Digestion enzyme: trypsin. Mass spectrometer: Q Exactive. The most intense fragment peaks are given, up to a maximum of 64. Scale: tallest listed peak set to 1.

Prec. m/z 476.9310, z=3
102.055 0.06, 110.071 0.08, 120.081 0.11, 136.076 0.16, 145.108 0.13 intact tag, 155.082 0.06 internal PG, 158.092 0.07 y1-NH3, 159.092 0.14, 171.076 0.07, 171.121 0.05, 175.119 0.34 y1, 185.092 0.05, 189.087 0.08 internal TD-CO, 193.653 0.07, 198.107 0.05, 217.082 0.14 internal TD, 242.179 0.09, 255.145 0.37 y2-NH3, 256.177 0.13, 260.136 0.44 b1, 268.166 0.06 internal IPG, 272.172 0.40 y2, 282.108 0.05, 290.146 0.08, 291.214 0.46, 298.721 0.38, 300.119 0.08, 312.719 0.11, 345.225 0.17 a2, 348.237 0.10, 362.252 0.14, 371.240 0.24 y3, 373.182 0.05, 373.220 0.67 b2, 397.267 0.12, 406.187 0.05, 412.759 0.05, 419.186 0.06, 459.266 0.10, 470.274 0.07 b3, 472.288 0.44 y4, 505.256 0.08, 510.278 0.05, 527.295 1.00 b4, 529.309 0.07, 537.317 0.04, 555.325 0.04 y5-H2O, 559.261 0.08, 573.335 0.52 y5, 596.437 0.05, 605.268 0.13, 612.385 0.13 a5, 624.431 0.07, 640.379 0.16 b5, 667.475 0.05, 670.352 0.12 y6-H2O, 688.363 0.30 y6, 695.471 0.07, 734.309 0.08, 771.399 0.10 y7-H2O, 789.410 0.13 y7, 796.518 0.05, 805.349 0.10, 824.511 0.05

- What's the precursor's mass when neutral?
  1427.771 Da, found by subtracting 1.00728 from the m/z and multiplying the difference by 3.

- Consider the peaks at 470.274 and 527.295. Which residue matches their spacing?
  The gap is 57.021, which matches glycine (G), residue mass 57.021.

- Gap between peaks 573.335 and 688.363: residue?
  The observed gap, 115.028, agrees with the residue mass of aspartate (D), 115.027.

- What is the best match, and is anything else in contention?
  {"[iTRAQ4plex]-DIPGLTDTTVPR": "secure, 99%"}

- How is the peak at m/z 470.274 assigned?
  m/z 470.274 represents b3, namely the first 3 residues (DIP), charge 1+.